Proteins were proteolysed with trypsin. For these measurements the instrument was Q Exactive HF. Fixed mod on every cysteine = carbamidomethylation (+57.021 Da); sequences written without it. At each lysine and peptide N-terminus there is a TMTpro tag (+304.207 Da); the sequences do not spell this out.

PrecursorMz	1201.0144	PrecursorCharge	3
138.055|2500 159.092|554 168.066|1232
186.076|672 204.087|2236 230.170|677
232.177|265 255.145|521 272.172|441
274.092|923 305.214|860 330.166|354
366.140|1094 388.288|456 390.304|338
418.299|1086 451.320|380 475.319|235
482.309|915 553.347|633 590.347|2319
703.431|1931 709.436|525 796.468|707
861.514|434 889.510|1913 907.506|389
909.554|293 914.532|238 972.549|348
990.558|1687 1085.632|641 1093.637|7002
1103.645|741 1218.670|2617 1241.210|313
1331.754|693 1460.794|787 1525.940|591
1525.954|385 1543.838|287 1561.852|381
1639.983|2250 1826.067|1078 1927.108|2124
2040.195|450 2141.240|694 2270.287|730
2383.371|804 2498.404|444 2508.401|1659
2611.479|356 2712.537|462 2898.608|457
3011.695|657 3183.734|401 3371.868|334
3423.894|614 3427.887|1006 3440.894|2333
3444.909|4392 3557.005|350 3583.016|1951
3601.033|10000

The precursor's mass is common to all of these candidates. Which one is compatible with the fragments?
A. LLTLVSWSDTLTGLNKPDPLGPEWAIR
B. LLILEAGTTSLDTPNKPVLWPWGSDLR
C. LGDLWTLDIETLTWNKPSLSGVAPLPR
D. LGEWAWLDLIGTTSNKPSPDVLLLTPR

C
Count the b and y ions that match: 2 for A, 2 for B, 33 for C and 5 for D.

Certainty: confident, 99%
Peak labels:
  272.172 y2 +PR
  482.309 y4 +PL
  553.347 y5 +A
  709.436 y7 +GV
  796.468 y8 +S
  909.554 y9 +L
  1093.637 y11 +PS
  1525.940 y12 +K
  1639.983 y13 +N
  1826.067 y14 +W
  1927.108 y15 +T
  2040.195 y16 +L
  2141.240 y17 +T
  2270.287 y18 +E
  2383.371 y19 +I
  2498.404 y20 +D
  2611.479 y21 +L
  2712.537 y22 +T
  2898.608 y23 +W
  3011.695 y24 +L
  3183.734 y26 +GD
  418.299 b1 +L
  475.319 b2 +G
  590.347 b3 +D
  703.431 b4 +L
  889.510 b5 +W
  990.558 b6 +T
  1103.645 b7 +L
  1218.670 b8 +D
  1331.754 b9 +I
  1460.794 b10 +E
  1561.852 b11 +T
  2508.401 b16
  255.145 y2-NH3
  972.549 b6-H2O
  1085.632 b7-H2O
  1543.838 b11-H2O
  390.304 a1
  861.514 a5
  3601.033 precursor
  330.166 internal-TLD
  159.092 Imm-W
  305.214 intact tag